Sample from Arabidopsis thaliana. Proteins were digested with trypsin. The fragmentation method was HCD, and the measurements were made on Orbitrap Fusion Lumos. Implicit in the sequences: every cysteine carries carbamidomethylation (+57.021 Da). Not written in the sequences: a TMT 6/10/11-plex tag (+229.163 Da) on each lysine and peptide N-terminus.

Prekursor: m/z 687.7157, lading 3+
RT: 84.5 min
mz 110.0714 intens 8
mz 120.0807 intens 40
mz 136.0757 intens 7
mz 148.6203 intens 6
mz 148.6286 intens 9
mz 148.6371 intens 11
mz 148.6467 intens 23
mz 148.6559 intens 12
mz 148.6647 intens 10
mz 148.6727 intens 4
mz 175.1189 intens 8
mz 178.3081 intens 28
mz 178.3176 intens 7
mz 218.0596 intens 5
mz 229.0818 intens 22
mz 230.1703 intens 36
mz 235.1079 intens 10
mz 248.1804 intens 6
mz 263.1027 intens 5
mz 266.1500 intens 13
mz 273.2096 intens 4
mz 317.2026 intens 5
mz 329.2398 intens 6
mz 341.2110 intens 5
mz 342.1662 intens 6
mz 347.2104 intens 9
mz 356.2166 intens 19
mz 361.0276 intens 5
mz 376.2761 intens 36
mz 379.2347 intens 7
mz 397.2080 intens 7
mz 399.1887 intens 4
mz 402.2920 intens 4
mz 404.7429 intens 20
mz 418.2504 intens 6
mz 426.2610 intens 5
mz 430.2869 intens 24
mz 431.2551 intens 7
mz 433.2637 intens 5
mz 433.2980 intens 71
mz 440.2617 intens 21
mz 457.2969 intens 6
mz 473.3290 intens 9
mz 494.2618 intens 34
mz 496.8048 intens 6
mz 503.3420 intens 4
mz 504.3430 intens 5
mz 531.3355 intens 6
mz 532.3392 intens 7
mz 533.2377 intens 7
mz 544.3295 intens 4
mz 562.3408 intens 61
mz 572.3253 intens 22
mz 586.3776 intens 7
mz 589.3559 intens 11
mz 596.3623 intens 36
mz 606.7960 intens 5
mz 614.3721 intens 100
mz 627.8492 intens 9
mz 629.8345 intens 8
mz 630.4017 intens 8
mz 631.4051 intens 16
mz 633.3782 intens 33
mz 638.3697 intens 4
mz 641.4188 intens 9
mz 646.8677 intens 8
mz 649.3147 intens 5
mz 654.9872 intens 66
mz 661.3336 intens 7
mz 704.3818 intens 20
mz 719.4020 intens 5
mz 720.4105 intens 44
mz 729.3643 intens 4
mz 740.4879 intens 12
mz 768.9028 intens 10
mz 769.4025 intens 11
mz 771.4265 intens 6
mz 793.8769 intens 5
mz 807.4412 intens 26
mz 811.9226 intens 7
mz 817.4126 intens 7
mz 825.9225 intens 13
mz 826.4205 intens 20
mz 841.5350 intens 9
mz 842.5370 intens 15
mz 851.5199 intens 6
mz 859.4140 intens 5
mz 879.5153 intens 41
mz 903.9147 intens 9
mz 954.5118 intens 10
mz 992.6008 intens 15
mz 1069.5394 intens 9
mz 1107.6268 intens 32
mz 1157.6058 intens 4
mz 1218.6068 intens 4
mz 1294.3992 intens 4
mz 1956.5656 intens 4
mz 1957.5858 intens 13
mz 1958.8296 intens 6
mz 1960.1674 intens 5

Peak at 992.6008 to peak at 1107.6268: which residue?
The gap is 115.0260, which matches aspartate (D), residue mass 115.0269.

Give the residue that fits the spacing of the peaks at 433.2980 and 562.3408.
They sit 129.0428 apart, and that matches glutamate (E) (residue mass 129.0426).

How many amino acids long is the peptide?
Residues: 16.

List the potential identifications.
1) SLPSPPAIDFSSAEGK | near certain, 99%

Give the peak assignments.
614.3721 -> b4, 433.2980 -> y2, 562.3408 -> y3, 720.4105 -> y5, 879.5153 -> b7, 120.0807 -> immonium F, 596.3623 -> b4-H2O, 376.2761 -> y1, 230.1703 -> cleaved tag, 494.2618 -> internal PPAID, 633.3782 -> y4, 1107.6268 -> b9, 807.4412 -> y6, 430.2869 -> b2, 992.6008 -> b8, 266.1500 -> internal PPA, 235.1079 -> internal FS, 954.5118 -> y7, 1069.5394 -> y8, 397.2080 -> internal PAID, 379.2347 -> internal PPAI, 586.3776 -> a4, 851.5199 -> a7, 317.2026 -> b1, 263.1027 -> internal DF, 544.3295 -> y3-H2O, 402.2920 -> a2

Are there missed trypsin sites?
The peptide contains none.